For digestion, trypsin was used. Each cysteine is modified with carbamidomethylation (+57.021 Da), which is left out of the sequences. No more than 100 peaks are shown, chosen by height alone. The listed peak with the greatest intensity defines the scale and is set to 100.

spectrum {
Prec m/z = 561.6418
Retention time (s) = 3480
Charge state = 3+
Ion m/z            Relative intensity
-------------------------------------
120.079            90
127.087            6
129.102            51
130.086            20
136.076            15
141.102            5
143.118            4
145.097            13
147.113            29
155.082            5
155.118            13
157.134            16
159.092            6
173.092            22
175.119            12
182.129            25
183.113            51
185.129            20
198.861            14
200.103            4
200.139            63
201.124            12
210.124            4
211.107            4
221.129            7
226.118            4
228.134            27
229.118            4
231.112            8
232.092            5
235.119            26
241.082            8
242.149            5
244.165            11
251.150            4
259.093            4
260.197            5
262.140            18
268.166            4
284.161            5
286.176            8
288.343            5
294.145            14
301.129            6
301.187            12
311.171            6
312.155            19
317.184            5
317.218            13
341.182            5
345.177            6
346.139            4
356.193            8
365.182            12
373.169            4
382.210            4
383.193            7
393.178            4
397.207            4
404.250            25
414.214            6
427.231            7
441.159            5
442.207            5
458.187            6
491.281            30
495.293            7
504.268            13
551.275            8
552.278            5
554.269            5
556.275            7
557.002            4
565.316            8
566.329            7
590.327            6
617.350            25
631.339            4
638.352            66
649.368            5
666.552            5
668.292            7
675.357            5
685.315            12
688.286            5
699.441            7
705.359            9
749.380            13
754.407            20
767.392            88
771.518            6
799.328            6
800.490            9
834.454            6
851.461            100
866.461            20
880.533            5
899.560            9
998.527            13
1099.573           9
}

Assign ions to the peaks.
- 120.079: F immonium
- 129.102: y1-H2O
- 130.086: y1-NH3
- 145.097: int. TA-CO
- 147.113: y1
- 155.082: int. TA-H2O
- 157.134: int. AL-CO
- 173.092: int. TA
- 183.113: int. VT-H2O
- 185.129: int. AL
- 200.139: a2
- 201.124: int. VT
- 210.124: b2-H2O
- 211.107: b2-NH3
- 228.134: b2
- 235.119: int. PH
- 251.150: int. HL
- 262.140: y2
- 268.166: int. TAL-H2O
- 286.176: int. TAL
- 301.187: a3
- 311.171: b3-H2O
- 312.155: b3-NH3
- 373.169: y3-H2O
- 382.210: b4-H2O
- 383.193: b4-NH3
- 495.293: b5-H2O
- 504.268: y4
- 566.329: b6-H2O
- 590.327: b11++
- 617.350: y5
- 638.352: b12-NH3++
- 705.359: int. PHLLED
- 754.407: y6
- 851.461: y7
- 998.527: y8
- 1099.573: y9

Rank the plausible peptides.
1. QVTALATFPHLLEDK, probability 99%
Likely co-fragmented peptide: NIQAEEMVEFSSGLK, charge 3, m/z 561.27; its peaks: y2 260.197, y3 317.218, b3 356.193, y4 404.250, b4 427.231, y5 491.281, b5 556.275, b6 685.315, y7 767.392, y8 866.461